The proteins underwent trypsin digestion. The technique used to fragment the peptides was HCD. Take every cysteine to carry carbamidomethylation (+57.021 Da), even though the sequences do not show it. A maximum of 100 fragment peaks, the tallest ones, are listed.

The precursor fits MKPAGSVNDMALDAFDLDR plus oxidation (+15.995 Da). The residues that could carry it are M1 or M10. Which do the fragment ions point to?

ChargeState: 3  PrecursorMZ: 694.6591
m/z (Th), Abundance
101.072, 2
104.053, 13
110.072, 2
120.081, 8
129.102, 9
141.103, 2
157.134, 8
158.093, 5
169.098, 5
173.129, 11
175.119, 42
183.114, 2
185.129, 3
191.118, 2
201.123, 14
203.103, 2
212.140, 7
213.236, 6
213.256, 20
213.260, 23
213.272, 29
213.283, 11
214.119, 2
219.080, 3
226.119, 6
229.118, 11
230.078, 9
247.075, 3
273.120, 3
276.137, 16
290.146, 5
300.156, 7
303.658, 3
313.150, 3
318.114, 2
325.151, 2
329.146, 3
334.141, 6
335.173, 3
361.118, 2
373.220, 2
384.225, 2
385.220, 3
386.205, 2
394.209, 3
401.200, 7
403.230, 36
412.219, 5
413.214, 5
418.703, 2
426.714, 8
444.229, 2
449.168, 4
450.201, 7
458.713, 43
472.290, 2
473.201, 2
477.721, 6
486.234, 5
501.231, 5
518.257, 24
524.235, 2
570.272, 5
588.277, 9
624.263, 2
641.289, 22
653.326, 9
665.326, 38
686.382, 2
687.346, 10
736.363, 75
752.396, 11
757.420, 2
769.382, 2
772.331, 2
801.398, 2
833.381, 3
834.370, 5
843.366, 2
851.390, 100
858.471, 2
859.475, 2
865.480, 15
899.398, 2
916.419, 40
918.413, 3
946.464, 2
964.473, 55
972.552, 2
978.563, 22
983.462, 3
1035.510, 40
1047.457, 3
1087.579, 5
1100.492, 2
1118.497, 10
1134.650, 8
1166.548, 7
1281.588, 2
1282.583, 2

Supporting ion data: b9(2+) at 458.713, y11(2+) at 641.289 and b9 at 916.419. Fit: M1, not M10. Answer: M1 (M(+15.99)KPAGSVNDMALDAFDLDR).

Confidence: near certain
Peak annotations: immonium M 104.053, immonium F 120.081, PA-28 internal 141.103, AL-28 internal 157.134, y1-17 158.093, PA internal 169.098, y1 175.119, AL internal 185.129, b2-64 212.140, VN internal 214.119, DM-28 internal 219.080, PAG internal 226.119, LD internal 229.118, ND internal 230.078, DM internal 247.075, y2-17 273.120, b2 276.137, y2 290.146, ALD internal 300.156, PAGS internal 313.150, DMA internal 318.114, VND internal 329.146, DAF internal 334.141, b7-18(2+) 335.173, NDM internal 361.118, y3-18 385.220, y3-17 386.205, b8(2+) 401.200, y3 403.230, PAGSV internal 412.219, b4 444.229, DAFD internal 449.168, b9-17(2+) 450.201, b9(2+) 458.713, y4-17 501.231, y4 518.257, b10(2+) 524.235, b6-18 570.272, b6 588.277, y11(2+) 641.289, y5 665.326, b7 687.346, y6 736.363, b8 801.398, y7-18 833.381, y7-17 834.370, y7 851.390, b9-17 899.398, b9 916.419, y8-18 946.464, y8 964.473, b10-64 983.462, y9 1035.510, b10 1047.457, b11-18 1100.492, b11 1118.497, y10 1166.548, y11 1281.588, y11 iso1 1282.583
Likely also present: SLVDLTAVDVPTR/2 at m/z 693.39, with b2 201.123, y3 373.220, y4 472.290, y6 686.382, y7 757.420, y8 858.471